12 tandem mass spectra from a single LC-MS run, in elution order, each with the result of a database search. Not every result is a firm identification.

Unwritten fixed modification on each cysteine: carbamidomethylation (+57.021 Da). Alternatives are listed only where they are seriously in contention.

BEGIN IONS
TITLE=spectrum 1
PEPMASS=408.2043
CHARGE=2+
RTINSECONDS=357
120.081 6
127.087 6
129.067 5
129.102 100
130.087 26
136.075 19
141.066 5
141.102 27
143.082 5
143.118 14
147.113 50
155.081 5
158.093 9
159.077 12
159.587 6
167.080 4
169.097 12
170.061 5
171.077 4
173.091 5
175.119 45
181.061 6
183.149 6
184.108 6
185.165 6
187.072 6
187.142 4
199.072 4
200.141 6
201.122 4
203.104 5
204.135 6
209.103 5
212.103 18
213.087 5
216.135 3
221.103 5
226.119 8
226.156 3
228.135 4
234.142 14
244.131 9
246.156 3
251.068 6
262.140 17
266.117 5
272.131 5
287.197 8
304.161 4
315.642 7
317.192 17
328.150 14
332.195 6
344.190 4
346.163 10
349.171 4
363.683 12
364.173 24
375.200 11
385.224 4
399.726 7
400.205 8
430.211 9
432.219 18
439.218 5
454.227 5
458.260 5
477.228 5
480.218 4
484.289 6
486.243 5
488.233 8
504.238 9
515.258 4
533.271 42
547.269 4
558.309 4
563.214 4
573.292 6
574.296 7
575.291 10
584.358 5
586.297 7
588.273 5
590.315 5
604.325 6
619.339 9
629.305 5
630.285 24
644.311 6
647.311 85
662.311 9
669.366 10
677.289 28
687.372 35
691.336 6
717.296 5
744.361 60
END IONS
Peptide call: APNTDAAR
How sure: 0.99
Formula: C32H54N12O13
Peak annotations: 175.119: y1, 246.156: y2, 317.192: y3, 432.219: y4, 533.271: y5, 647.311: y6, 744.361: y7, 169.097: b2, 158.093: y1-NH3, 515.258: y5-H2O, 629.305: y6-H2O, 630.285: y6-NH3, 315.642: y6-NH3²⁺, 363.683: y7-H2O²⁺, 364.173: y7-NH3²⁺, 266.117: b3-NH3, 141.102: a2
Probably mixed in: KPIGADSK/2 at m/z 408.23, with 147.113: y1, 226.156: b2, 234.142: y2, 349.171: y3, 477.228: y5, 590.315: y6, 687.372: y7

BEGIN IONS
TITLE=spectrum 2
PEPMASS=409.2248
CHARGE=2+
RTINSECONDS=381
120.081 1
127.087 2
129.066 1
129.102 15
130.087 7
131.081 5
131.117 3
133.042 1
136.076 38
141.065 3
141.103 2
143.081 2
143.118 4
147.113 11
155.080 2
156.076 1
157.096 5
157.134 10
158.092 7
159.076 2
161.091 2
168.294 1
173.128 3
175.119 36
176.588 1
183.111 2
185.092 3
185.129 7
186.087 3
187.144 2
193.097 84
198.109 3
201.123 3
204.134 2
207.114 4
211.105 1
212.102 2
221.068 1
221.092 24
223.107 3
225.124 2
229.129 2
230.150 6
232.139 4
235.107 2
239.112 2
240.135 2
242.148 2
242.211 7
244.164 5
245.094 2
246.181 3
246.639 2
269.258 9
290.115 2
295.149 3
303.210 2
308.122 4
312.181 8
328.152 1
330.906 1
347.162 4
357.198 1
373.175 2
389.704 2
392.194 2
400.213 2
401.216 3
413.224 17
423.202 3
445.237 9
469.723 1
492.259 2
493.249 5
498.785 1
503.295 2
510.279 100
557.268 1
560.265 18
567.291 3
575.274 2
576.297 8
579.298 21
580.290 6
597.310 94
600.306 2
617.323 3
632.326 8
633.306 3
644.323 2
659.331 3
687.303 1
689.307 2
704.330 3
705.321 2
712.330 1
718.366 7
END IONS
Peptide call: unknown

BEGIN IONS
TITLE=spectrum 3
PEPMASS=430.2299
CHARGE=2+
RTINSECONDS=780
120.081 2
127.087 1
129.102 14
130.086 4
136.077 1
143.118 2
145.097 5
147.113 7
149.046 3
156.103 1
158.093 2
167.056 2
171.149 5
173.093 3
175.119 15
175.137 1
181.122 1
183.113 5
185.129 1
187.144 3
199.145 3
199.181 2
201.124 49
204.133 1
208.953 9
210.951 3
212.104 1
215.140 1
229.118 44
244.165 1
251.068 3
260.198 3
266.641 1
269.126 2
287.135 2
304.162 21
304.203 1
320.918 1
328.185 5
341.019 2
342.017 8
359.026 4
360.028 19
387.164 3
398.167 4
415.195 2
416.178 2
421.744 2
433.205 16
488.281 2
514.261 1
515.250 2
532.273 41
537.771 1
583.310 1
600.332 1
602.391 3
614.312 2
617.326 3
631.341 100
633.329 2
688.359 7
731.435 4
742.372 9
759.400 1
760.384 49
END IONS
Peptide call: VEVVEER
How sure: 0.95
Formula: C36H62N10O14
Peak annotations: 175.119: y1, 304.162: y2, 433.205: y3, 532.273: y4, 266.641: y4²⁺, 631.341: y5, 760.384: y6, 229.118: b2, 328.185: b3, 158.093: y1-NH3, 287.135: y2-NH3, 415.195: y3-H2O, 416.178: y3-NH3, 514.261: y4-H2O, 515.250: y4-NH3, 614.312: y5-NH3, 742.372: y6-H2O, 201.124: a2, 171.149: internal VV-CO, 199.145: internal VV
Probably mixed in: TAAEEALR/2 at m/z 430.73, with 173.093: b2, 488.281: y4, 617.326: y5, 688.359: y6, 759.400: y7

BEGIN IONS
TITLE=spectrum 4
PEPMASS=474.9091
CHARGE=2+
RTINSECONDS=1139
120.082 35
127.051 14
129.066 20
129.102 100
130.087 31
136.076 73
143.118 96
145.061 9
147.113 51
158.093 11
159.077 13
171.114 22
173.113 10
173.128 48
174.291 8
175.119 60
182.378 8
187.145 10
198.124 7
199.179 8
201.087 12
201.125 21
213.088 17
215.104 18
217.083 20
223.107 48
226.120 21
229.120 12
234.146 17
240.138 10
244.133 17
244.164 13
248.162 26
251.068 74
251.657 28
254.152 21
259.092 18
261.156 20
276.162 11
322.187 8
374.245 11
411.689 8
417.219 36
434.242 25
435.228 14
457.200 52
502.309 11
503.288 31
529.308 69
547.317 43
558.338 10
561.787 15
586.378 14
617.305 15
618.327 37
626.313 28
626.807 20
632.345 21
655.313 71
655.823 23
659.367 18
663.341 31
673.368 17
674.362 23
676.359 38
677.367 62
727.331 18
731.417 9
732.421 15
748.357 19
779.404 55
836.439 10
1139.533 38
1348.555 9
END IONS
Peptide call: not identified

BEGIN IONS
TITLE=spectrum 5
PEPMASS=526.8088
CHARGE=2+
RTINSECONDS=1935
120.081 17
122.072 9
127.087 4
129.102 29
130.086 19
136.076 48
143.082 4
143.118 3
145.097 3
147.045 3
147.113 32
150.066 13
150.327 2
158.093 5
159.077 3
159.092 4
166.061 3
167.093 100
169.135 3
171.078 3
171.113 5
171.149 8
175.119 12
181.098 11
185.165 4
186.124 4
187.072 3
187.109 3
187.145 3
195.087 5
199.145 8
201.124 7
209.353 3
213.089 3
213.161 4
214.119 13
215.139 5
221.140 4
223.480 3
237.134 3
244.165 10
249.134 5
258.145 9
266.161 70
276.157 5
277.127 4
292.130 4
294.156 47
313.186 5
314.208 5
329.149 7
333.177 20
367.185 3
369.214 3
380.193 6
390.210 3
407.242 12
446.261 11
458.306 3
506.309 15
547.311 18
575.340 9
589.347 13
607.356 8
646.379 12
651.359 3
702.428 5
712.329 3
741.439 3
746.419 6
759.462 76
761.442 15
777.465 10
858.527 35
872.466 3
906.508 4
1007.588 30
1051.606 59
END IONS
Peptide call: AAAHLTVIEK
How sure: 0.70
Peak annotations: 147.113: y1, 276.157: y2, 589.347: y5, 143.082: b2, 214.119: b3, 777.465: b8, 906.508: b9, 129.102: y1-H2O, 130.086: y1-NH3, 258.145: y2-H2O, 759.462: b8-H2O, 186.124: a3, 314.208: internal LTV

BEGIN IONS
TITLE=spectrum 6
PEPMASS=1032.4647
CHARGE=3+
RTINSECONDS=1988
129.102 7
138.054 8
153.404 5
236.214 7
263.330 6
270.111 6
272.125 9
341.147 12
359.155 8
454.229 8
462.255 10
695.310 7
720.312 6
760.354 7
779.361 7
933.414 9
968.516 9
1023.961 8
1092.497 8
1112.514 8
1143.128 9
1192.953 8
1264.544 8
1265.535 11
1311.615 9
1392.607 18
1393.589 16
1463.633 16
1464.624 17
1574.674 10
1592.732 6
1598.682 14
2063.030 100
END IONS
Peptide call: unknown

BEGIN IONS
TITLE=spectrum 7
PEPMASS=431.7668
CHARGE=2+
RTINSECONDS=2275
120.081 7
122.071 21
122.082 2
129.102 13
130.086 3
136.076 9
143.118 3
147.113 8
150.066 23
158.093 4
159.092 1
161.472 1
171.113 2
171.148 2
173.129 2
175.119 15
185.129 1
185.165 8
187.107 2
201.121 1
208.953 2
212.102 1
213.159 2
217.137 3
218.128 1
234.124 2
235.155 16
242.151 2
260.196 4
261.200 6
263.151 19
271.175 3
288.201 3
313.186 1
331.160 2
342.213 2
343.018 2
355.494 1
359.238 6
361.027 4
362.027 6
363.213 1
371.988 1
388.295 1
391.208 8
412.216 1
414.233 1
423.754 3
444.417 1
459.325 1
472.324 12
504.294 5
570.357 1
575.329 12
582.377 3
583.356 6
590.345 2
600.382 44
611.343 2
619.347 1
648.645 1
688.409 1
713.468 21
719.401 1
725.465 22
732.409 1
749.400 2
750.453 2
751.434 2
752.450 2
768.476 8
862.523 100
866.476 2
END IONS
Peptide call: SRFLALR
How sure: 0.90
Formula: C39H67N13O9
Peak annotations: 175.119: y1, 288.201: y2, 359.238: y3, 472.324: y4, 391.208: b3, 504.294: b4, 575.329: b5, 688.409: b6, 158.093: y1-NH3, 271.175: y2-NH3, 342.213: y3-NH3, 363.213: a3, 862.523: p, 120.081: imm(F)

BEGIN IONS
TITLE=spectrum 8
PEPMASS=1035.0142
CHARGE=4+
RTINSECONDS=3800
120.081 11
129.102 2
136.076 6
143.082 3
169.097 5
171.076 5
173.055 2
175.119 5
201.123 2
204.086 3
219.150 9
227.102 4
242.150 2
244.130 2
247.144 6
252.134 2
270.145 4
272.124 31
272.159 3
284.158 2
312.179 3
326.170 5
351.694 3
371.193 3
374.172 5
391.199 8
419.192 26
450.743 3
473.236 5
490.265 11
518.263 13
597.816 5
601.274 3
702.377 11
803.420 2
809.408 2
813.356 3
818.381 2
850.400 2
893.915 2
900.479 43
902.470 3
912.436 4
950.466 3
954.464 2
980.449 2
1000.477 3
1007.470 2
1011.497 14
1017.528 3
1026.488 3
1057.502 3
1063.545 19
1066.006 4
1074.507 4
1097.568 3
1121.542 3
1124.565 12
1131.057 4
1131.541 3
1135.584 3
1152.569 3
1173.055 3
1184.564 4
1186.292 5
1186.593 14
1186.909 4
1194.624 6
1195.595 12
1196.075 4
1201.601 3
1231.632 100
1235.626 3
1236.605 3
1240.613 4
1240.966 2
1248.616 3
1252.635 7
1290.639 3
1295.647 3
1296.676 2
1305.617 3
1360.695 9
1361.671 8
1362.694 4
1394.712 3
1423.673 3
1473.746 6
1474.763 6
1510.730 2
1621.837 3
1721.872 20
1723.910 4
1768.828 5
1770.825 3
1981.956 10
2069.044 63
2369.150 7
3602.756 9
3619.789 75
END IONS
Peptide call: GDVFVPMESRPDVVLQGNQM(ox)SITFLEPAYPTPGHVHR
How sure: 0.80
Other possibilities: GDVFVPM(ox)ESRPDVVLQGNQMSITFLEPAYPTPGHVHR - 0.10
Peak annotations under the best match: 175.119: y1, 312.179: y2, 702.377: y6, 351.694: y6²⁺, 803.420: y7, 900.479: y8, 450.743: y8²⁺, 1063.545: y9, 1231.632: y11, 1360.695: y12, 1473.746: y13, 1721.872: y15, 1184.564: y21²⁺, 1248.616: y22²⁺, 3619.789: y32, 173.055: b2, 272.124: b3, 419.192: b4, 518.263: b5, 2069.044: b19, 1981.956: b36²⁺, 3602.756: y32-NH3, 1510.730: b14-H2O, 1026.488: b19-NH3²⁺, 244.130: a3, 391.199: a4, 490.265: a5, 169.097: internal PA, 201.123: internal SI, 219.150: internal VF-CO, 227.102: internal EP, 242.150: internal LQ, 247.144: internal VF, 601.274: internal PMESR, 120.081: imm(F), 136.076: imm(Y)

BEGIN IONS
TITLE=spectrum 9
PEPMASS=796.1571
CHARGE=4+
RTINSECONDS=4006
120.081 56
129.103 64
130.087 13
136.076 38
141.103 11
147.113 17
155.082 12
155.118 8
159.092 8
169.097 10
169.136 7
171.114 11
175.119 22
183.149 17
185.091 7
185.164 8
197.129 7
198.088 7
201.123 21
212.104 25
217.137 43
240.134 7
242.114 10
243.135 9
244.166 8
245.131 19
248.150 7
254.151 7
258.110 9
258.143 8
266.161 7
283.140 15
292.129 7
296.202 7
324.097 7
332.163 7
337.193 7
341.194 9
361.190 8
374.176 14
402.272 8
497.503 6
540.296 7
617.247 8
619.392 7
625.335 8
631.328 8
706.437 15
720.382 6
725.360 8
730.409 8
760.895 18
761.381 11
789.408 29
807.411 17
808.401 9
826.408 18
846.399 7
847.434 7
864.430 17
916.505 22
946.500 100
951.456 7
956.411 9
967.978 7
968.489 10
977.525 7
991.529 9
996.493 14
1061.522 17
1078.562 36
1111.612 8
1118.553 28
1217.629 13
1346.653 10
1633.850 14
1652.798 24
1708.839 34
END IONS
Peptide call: none found

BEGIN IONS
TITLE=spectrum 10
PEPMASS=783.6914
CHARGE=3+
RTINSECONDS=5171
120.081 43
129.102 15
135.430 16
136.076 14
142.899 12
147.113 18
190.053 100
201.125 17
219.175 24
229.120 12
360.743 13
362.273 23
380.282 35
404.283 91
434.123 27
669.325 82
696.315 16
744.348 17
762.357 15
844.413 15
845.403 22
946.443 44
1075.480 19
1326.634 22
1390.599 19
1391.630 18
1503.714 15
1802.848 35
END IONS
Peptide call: (ac)-M(ox)EDLDALLSDLETTTSHM(ox)PR
How sure: 0.90
Formula: C96H157N25O39S2
Peak annotations: 744.348: y6, 845.403: y7, 946.443: y8, 1075.480: y9, 1503.714: y13, 844.413: y15²⁺, 1802.848: y16, 190.053: b1, 434.123: b3, 1326.634: y12-CH4SO, 762.357: p-CH4SO³⁺

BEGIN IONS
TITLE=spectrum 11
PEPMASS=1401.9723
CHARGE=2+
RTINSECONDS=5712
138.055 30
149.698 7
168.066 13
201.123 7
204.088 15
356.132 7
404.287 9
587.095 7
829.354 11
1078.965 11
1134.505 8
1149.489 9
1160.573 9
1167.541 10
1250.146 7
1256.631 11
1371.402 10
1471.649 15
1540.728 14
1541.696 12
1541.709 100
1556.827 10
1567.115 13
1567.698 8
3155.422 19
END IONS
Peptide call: not identified

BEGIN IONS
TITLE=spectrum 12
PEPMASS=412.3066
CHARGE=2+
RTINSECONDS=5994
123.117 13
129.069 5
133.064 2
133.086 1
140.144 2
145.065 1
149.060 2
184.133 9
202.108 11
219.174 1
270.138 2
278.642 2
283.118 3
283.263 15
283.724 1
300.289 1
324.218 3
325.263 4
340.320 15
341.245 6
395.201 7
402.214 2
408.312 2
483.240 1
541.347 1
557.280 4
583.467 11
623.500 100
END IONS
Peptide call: no reliable match

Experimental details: The sample was prepared from Homo sapiens. Sample conditions: material: laser-microdissected glomeruli (FFPE kidney biopsy). Digestion protease: trypsin.